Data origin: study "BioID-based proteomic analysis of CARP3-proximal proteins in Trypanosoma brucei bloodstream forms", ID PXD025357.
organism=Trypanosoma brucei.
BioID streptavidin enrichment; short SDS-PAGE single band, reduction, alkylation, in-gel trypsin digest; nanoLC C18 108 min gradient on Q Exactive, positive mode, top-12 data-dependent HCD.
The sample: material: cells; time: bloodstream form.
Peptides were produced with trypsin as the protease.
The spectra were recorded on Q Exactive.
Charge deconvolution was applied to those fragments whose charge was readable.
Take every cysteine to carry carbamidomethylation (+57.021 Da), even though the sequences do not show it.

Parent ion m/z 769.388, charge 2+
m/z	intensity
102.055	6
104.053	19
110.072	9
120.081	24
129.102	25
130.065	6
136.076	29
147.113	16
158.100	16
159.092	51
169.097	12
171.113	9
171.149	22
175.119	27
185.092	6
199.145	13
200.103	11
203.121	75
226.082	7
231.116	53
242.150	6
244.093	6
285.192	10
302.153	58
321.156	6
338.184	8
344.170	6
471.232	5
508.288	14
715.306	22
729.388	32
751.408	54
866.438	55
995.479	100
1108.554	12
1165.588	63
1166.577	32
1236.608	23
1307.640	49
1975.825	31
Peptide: MVAAGLEDGSVAVYR - 99%
Mods: none | Molecular formula: C66H108N18O22S | Monoisotopic mass: 1536.7606 Da | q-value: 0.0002 | Species: Trypanosoma brucei | Observed mass: 1536.761 Da
Fragment ions: 175.12: y1, 338.18: y2, 508.29: y4, 751.41: y7, 866.44: y8, 995.48: y9, 1108.55: y10, 1165.59: y11, 1236.61: y12, 231.12: b2, 302.15: b3, 321.16: y2-NH3, 203.12: a2, 171.11: VA internal, 200.10: AAG internal, 242.15: VAA internal, 102.06: immonium E, 104.05: immonium M, 136.08: immonium Y